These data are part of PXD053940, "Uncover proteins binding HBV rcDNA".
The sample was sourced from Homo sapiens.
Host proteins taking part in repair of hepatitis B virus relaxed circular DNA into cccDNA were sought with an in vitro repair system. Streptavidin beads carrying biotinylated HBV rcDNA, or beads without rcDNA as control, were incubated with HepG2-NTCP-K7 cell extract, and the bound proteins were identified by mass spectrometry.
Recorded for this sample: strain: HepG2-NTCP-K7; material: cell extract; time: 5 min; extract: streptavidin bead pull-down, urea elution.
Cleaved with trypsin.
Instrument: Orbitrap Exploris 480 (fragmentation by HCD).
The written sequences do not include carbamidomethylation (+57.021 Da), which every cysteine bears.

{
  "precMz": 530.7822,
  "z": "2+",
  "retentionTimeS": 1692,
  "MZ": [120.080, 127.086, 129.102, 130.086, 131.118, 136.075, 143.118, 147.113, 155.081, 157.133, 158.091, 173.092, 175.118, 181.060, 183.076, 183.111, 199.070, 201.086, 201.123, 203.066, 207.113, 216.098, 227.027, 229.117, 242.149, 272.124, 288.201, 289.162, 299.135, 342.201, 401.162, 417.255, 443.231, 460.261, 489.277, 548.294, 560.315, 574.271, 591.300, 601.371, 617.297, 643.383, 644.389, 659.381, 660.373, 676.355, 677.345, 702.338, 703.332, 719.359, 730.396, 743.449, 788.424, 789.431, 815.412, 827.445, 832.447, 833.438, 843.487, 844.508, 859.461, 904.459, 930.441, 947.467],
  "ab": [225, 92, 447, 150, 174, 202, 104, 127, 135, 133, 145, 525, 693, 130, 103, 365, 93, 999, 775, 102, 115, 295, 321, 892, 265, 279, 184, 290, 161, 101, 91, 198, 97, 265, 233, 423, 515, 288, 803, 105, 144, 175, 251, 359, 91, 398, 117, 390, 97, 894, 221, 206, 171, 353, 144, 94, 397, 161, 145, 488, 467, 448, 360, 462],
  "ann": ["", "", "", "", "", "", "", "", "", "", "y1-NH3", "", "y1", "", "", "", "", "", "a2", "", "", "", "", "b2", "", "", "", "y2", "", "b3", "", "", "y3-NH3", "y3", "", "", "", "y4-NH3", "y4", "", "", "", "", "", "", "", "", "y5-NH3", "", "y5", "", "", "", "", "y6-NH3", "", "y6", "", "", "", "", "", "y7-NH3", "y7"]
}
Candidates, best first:
1. IDIQMK[+43.0058]NR, 0.90
Mods: carbamylation on K6 | Elemental formula: C43H77N15O14S | Precursor mass error: +0.3 ppm | Matched intensity: 37% | Cleavages seen: 7 of 7 | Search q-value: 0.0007 | Protein: Filamin-B (FLNB, O75369) | Species: Homo sapiens | Measured neutral mass: 1059.550 Da